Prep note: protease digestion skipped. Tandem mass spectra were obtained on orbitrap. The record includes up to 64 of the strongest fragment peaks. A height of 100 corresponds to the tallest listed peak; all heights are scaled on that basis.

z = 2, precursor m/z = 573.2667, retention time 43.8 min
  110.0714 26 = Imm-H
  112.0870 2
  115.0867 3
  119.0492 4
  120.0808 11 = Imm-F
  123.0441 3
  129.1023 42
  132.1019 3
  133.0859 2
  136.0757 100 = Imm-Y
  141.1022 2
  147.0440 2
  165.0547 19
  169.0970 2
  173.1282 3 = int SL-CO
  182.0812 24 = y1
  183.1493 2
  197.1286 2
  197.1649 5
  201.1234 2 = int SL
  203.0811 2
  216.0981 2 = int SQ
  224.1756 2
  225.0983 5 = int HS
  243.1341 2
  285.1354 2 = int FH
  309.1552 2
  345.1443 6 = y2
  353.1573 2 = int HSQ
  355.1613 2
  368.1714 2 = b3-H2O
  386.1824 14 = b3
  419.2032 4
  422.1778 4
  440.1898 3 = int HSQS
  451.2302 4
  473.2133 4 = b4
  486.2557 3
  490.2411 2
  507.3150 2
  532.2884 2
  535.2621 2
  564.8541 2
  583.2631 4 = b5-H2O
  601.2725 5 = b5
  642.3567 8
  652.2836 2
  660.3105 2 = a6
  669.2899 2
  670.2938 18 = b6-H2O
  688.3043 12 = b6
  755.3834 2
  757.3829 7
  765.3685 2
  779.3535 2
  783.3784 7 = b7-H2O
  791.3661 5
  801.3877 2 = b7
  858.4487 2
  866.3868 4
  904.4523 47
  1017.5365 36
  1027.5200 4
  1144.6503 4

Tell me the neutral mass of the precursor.
Using (m/z − 1.00728) × 2, the mass is 1144.519 Da.

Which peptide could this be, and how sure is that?
TFHSQSLYY
Assignment confidence: 99%